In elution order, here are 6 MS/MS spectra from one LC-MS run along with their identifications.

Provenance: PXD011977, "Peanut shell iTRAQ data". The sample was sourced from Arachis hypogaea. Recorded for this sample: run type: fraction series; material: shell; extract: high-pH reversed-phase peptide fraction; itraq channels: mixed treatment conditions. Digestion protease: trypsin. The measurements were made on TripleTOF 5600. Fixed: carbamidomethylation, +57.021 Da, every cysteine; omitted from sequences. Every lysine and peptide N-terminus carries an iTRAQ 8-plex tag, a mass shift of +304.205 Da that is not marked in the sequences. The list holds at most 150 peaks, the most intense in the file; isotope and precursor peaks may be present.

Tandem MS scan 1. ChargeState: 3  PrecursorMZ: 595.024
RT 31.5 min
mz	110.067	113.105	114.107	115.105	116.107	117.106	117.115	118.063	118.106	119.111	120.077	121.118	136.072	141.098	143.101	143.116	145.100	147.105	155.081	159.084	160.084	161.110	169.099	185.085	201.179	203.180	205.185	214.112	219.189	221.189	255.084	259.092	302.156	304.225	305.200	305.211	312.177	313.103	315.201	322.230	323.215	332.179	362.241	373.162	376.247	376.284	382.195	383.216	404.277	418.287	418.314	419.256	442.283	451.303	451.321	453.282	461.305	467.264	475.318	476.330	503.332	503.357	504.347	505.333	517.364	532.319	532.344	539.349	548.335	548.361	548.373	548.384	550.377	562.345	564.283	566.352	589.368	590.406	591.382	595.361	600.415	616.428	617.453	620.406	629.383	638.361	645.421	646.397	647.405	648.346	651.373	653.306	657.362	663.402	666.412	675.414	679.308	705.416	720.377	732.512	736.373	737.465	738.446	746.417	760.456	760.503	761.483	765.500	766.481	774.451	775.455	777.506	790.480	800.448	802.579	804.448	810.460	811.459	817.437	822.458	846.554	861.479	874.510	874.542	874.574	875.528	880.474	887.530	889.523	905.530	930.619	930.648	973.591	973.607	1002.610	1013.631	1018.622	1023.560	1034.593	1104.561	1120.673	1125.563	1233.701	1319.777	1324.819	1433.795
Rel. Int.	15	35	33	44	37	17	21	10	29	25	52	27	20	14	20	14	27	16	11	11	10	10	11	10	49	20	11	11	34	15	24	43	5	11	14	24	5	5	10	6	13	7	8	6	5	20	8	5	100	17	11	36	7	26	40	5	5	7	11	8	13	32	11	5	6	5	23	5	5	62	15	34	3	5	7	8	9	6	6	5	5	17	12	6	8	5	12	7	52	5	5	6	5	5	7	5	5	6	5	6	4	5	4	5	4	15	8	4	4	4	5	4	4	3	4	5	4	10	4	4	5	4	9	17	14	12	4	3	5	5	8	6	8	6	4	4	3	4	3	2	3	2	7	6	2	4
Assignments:
451.32	y1
548.37	y2
663.40	y3
810.46	y4
404.28	b1
503.36	b2
647.41	b4
760.50	b5
874.54	b6
973.59	b7
1120.67	b8
629.38	b4-H2O
376.28	a1
305.21	whole tag
113.11	tag reporter
114.11	tag reporter
115.11	tag reporter
116.11	tag reporter
117.11	tag reporter
117.12	tag reporter
118.11	tag reporter
119.11	tag reporter
121.12	tag reporter
Best hit: VVSGINVFDPK (99%)
PTMs: only the fixed ones

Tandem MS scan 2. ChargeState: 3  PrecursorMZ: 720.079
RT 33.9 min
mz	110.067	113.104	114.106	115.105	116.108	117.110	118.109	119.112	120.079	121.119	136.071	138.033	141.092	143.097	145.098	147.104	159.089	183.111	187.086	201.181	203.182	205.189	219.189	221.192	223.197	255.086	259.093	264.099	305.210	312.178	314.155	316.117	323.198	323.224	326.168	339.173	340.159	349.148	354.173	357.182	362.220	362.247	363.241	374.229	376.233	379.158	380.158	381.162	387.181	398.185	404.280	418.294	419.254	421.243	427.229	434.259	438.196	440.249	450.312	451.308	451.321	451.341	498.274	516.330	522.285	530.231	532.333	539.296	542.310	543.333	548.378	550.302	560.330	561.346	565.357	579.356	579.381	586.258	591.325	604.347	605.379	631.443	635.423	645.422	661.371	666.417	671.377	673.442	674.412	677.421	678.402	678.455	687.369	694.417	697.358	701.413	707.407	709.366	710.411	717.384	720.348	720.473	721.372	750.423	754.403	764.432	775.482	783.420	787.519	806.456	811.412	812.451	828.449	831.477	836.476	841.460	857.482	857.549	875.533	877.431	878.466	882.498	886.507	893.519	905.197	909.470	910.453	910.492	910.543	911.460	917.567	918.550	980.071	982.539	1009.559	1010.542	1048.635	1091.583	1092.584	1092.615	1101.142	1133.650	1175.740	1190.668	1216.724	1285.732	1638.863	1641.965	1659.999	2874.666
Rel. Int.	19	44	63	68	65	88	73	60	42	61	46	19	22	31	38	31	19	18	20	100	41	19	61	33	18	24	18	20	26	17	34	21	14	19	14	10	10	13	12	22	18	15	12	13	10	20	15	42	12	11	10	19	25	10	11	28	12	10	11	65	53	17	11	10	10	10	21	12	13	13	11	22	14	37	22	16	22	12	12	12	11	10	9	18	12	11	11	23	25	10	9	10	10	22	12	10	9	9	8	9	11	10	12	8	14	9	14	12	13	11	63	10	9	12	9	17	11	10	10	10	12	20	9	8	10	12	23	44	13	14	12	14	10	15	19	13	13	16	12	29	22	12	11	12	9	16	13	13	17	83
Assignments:
451.32	y1
579.38	y2
678.46	y3
1048.64	y6
674.41	y9++
419.25	b1
550.30	b2
697.36	b3
754.40	b4
811.41	b5
910.49	b6
1009.56	b7
694.42	y10-NH3++
783.42	a5
113.10	tag reporter
114.11	tag reporter
115.11	tag reporter
116.11	tag reporter
117.11	tag reporter
118.11	tag reporter
119.11	tag reporter
121.12	tag reporter
Best hit: NMFGGVVTLQEVQK (90%)
PTMs: only the fixed ones

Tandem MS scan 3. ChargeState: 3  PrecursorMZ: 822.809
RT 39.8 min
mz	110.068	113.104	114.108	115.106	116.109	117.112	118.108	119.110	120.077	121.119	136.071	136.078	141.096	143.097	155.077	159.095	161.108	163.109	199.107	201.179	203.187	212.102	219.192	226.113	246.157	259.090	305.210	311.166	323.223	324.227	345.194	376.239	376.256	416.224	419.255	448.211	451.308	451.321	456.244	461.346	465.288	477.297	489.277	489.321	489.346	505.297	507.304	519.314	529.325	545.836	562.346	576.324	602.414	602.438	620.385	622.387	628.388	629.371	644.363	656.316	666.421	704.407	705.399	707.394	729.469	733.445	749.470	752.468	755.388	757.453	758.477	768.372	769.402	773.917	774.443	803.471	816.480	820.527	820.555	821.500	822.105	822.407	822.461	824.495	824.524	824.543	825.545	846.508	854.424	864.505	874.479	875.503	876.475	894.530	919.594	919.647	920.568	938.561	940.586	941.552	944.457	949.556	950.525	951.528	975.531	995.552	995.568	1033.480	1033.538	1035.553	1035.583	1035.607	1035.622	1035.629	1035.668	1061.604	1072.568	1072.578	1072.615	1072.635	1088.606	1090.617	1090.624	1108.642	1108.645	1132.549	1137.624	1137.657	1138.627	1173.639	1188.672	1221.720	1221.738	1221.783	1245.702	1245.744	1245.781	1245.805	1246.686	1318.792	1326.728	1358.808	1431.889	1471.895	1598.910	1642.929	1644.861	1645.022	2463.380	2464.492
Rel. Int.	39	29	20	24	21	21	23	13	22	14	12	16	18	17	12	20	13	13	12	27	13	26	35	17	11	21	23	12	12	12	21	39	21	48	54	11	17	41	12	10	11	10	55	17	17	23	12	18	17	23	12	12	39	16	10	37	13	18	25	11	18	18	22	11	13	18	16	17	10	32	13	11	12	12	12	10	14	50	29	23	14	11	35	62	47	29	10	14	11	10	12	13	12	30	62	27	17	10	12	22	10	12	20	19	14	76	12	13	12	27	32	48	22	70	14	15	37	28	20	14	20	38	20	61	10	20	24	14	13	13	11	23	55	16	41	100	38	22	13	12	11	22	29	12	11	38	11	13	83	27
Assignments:
416.22	y4
628.39	y6
824.50	y8
1035.58	y10
1245.74	y12
1358.81	y13
1471.90	y14
419.26	b1
644.36	b3
757.45	b4
995.55	b6
1108.64	b7
1221.72	b8
1318.79	b9
1642.93	b12
846.51	y16-H2O++
489.28	b6-H2O++
1090.62	b7-H2O
1137.66	b19-H2O++
324.23	LLP internal
110.07	imm(H)
305.21	whole tag
113.10	tag reporter
114.11	tag reporter
115.11	tag reporter
116.11	tag reporter
117.11	tag reporter
118.11	tag reporter
119.11	tag reporter
121.12	tag reporter
Best hit: NPQLHTLLPLPNPVVIPGSR (90%)
PTMs: only the fixed ones

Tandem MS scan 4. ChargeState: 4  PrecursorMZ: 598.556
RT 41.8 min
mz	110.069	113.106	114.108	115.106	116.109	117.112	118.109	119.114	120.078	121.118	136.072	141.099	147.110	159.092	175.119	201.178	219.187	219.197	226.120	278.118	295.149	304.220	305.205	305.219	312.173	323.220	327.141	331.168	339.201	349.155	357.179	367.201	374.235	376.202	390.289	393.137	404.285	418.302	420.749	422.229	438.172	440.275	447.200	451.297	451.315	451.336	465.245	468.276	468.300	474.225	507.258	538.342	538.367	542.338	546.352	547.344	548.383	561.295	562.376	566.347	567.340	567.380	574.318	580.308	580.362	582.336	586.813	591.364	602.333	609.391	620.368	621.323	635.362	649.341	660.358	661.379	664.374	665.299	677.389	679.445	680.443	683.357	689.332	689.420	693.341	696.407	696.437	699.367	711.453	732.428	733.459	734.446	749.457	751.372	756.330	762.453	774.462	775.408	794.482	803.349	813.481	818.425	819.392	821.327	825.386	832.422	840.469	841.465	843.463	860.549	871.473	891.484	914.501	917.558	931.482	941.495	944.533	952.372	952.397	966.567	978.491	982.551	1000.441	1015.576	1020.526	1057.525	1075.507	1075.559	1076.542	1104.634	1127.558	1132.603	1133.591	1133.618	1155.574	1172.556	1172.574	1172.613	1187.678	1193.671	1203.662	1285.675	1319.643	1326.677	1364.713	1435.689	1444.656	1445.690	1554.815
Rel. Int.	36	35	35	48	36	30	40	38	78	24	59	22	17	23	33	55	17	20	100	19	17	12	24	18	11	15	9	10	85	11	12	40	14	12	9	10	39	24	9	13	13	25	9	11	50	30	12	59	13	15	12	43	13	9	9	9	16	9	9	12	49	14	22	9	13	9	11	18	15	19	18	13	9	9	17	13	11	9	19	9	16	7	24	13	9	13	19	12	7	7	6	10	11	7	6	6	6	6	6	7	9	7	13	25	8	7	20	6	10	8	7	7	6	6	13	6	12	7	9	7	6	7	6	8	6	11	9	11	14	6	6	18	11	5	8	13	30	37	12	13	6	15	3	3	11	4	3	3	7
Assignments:
175.12	y1
312.17	y2
574.32	y4
689.33	y5
1075.51	y9
1172.57	y10
1319.64	y11
468.28	b1
567.34	b2
794.48	b4
295.15	y2-NH3
1057.53	y9-H2O
440.28	a1
110.07	imm(H)
113.11	tag reporter
114.11	tag reporter
115.11	tag reporter
116.11	tag reporter
117.11	tag reporter
118.11	tag reporter
119.11	tag reporter
121.12	tag reporter
Best hit: YVINYDFPGSLEDYVHR (90%)
PTMs: only the fixed ones

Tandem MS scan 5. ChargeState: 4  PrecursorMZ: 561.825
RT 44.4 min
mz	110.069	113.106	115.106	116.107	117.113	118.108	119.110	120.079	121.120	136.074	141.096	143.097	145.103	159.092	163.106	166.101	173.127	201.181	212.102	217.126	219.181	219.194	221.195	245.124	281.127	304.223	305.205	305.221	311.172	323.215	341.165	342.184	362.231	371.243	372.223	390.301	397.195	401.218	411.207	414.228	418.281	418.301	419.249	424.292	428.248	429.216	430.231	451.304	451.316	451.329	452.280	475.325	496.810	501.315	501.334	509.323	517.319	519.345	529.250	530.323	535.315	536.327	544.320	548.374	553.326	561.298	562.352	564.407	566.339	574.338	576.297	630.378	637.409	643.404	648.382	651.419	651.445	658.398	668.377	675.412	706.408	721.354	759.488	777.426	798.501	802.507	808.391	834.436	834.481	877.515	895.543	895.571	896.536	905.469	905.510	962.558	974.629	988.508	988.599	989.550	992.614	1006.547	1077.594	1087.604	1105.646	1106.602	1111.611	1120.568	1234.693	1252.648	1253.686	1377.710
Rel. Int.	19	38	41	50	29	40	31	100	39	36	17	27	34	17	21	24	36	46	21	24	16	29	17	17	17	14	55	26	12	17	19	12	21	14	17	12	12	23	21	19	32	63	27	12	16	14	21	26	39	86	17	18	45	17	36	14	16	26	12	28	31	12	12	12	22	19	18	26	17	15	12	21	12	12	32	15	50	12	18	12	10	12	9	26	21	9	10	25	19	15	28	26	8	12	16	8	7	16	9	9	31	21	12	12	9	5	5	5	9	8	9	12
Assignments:
451.32	y1
564.41	y2
651.45	y3
798.50	y4
895.54	y5
992.61	y6
496.81	y6++
418.30	b1
519.35	b2
648.38	b3
777.43	b4
834.44	b5
1006.55	b7
1252.65	b9
905.47	y14-NH3++
501.33	b2-H2O
630.38	b3-H2O
988.51	b7-H2O
1087.60	b8-H2O
390.30	a1
342.18	FPP internal
429.22	PPFS internal
113.11	tag reporter
115.11	tag reporter
116.11	tag reporter
117.11	tag reporter
118.11	tag reporter
119.11	tag reporter
121.12	tag reporter
Best hit: ITEEGATVFPPFSLK (99%)
PTMs: only the fixed ones

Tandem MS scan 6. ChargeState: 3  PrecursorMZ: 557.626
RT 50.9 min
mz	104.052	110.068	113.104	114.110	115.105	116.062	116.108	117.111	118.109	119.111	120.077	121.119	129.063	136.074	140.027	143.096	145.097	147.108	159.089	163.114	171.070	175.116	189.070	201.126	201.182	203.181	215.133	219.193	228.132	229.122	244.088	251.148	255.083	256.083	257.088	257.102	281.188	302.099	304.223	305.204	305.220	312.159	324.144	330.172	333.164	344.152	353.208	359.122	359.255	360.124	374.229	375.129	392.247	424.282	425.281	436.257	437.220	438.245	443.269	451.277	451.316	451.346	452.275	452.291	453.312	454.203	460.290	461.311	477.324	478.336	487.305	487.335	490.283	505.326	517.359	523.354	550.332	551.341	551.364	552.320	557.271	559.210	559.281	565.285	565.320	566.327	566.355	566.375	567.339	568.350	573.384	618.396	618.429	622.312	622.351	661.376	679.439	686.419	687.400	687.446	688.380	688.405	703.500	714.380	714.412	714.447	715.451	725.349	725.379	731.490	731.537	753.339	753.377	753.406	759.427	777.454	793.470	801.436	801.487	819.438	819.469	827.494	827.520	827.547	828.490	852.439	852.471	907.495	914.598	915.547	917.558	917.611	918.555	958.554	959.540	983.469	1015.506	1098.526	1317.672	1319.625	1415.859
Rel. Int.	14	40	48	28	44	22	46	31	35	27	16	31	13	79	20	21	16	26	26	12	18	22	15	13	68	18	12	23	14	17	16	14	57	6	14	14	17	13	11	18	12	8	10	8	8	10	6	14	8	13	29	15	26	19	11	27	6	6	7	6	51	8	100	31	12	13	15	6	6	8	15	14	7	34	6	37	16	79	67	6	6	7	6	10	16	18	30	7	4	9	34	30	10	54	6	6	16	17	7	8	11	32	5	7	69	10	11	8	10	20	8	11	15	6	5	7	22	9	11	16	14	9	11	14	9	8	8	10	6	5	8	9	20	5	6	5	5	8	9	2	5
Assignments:
175.12	y1
460.29	y4
688.41	y6
819.44	y7
436.26	b1
565.29	b2
622.31	b3
852.44	b5
983.47	b6
443.27	y4-NH3
801.44	y7-H2O
104.05	imm(M)
113.10	tag reporter
114.11	tag reporter
115.11	tag reporter
116.11	tag reporter
117.11	tag reporter
118.11	tag reporter
119.11	tag reporter
121.12	tag reporter
Best hit: MEGMVMDLTLAR (90%)
PTMs: only the fixed ones